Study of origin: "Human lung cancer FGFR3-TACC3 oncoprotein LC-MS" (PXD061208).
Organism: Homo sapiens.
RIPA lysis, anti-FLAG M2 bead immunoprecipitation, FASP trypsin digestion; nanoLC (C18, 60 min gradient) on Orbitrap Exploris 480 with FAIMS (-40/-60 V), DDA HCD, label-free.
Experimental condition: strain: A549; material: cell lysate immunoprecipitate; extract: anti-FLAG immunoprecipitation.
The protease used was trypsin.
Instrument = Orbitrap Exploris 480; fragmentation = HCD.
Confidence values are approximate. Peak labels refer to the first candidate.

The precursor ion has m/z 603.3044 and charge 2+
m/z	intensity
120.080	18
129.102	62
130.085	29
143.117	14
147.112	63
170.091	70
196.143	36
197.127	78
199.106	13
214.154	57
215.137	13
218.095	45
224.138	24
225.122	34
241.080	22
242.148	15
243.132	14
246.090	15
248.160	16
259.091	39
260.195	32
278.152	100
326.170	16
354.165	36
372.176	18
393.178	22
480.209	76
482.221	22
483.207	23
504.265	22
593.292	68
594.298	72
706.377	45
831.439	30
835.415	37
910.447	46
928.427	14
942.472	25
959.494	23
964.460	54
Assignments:
- 147.112: y1 +K
- 278.152: y2 +M
- 393.178: y3 +D
- 480.209: y4 +S
- 593.292: y5 +L
- 706.377: y6 +L
- 835.415: y7 +E
- 964.460: y8 +E
- 242.148: b2 +QL
- 129.102: y1-H2O
- 130.085: y1-NH3
- 224.138: b2-H2O
- 225.122: b2-NH3
- 354.165: b3-NH3
- 482.221: b4-H2O
- 483.207: b4-NH3
- 910.447: b8-H2O
- 214.154: a2
- 594.298: precursor-H2O(2+)
- 215.137: internal-LE-CO
- 241.080: internal-EE-H2O
- 243.132: internal-LE
- 259.091: internal-EE
- 372.176: internal-LEE
Best match: QLEELLSDMK
Reliability: secure
Modified residues: none; Molecular formula: C51H88N12O19S; Calculated mass: 1204.6009 Da; Precursor mass error: -5.5 ppm; Residues whose order the peaks leave open: Q1-L2